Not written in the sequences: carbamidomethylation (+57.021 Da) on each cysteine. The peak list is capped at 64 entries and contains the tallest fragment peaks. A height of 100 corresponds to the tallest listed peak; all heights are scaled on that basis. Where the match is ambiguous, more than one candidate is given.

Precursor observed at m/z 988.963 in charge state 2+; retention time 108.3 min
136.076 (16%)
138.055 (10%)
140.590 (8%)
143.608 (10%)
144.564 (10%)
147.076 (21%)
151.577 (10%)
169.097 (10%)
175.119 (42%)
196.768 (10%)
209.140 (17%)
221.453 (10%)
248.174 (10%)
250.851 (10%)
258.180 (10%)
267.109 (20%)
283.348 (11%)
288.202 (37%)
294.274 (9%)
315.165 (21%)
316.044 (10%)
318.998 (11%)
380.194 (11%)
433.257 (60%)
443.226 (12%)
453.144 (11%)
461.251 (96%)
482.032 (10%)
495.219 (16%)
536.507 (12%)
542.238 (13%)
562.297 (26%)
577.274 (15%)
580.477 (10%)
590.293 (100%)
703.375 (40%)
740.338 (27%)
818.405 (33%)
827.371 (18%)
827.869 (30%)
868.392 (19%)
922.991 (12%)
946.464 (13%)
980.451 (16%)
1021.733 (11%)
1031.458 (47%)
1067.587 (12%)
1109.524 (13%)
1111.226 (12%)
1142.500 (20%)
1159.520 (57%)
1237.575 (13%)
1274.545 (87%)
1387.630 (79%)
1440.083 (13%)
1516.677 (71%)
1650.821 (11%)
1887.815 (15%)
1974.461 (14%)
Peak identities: 175.119 y1; 288.202 y2; 577.274 y4; 740.338 y5; 868.392 y6; 1031.458 y7; 1159.520 y8; 1274.545 y9; 1387.630 y10; 1516.677 y11; 827.371 y12++; 461.251 b4; 590.293 b5; 703.375 b6; 818.405 b7; 946.464 b8; 1109.524 b9; 1237.575 b10; 1142.500 y8-NH3; 433.257 a4; 562.297 a5; 980.451 parent-NH3++; 267.109 int HE; 380.194 int HEL; 453.144 int YCE; 495.219 int HELD; 136.076 imm Y; 827.869 y12++ 13C
Assignment: [Gln->pyro-Glu]-QLVHELDQYQYCELR
Estimated confidence: 99%
Modified residues: cyclisation to pyroglutamate on the N-terminus; Calculated mass: 1975.9098 Da; Bonds covered: 11 of 14

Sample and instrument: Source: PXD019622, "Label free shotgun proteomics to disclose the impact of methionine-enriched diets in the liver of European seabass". Biological source: Dicentrarchus labrax. Sample details: material: liver; time: 85 days of feeding. Protein digestion was performed with trypsin. Acquisition was done on Q Exactive.